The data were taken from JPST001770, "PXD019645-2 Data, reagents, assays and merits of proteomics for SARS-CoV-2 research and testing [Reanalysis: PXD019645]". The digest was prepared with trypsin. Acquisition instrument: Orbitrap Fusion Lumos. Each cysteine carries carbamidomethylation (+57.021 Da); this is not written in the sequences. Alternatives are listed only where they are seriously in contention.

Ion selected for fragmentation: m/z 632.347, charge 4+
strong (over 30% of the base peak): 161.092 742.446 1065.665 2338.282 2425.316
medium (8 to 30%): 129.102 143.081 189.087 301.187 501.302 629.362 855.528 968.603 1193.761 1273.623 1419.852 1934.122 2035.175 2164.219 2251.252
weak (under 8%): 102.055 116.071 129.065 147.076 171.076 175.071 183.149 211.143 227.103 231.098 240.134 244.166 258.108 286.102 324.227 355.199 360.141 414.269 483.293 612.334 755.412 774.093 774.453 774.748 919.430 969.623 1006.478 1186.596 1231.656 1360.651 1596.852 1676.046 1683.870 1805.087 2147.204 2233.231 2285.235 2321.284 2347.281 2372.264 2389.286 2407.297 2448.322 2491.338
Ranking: {"TSSSETEEKKPEKPLILQSLGPK": 0.99}
Mods: none
Formula: C110H188N28O39
Calculated monoisotopic mass: 2525.3588 Da
Residues the ladder does not order: P11-E12, P14-L15, P22-K23
Annotated peaks: y(21) 2338.282; y(10) 1065.665; y(22) 2425.316; y(7) 742.446; a(2) 161.092; y(18) 2035.175; y(20) 2251.252; y(8) 855.528; y(13) 1419.852; b(2) 189.087; y(19) 2164.219; y(6) 629.362; y(1)-H2O 129.102; y(3) 301.187; y(11) 1193.761; y(17) 1934.122; y(5) 501.302; y(15) 1676.046; int. KPE 355.199; b(2)-H2O 171.076; y(16) 1805.087; int. PL 211.143; int. PL-CO 183.149; y(22)-H2O 2407.297; int. PE 227.103; y(20)-H2O 2233.231; int. SS-CO 147.076; y(19)-NH3 2147.204; y(6)-NH3 612.334; y(2) 244.166; int. ETE 360.141; int. SS 175.071; b(3)-H2O 258.108; immonium E 102.055; int. ET 231.098; int. PLI 324.227; y(5)-H2O 483.293; y(4) 414.269